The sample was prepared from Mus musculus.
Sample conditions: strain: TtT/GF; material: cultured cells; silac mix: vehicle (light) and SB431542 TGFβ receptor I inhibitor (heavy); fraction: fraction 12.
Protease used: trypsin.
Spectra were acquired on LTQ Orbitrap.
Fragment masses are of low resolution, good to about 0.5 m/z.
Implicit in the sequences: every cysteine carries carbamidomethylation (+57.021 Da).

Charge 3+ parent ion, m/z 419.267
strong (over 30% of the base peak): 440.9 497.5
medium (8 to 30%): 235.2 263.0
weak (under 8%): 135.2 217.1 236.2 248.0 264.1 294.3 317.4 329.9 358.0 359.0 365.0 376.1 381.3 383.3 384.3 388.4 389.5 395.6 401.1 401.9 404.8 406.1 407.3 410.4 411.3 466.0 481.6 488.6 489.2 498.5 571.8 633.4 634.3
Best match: DFLLK[Label:13C(6)]PELLR[Label:13C(6)]
Match confidence: 0.99
Other candidates: none
Monoisotopic mass: 1254.7739 Da; Cleavages seen: 6 of 9; Observed mass: 1254.779 Da
Ions assigned: 235.2 = a2+ | 263.0 = b2+ | 294.3 = y2+ | 376.1 = b3+ | 384.3 = y6++ | 407.3 = y3+ | 440.9 = y7++ | 489.2 = b4+ | 497.5 = y8++ | 633.4 = y5+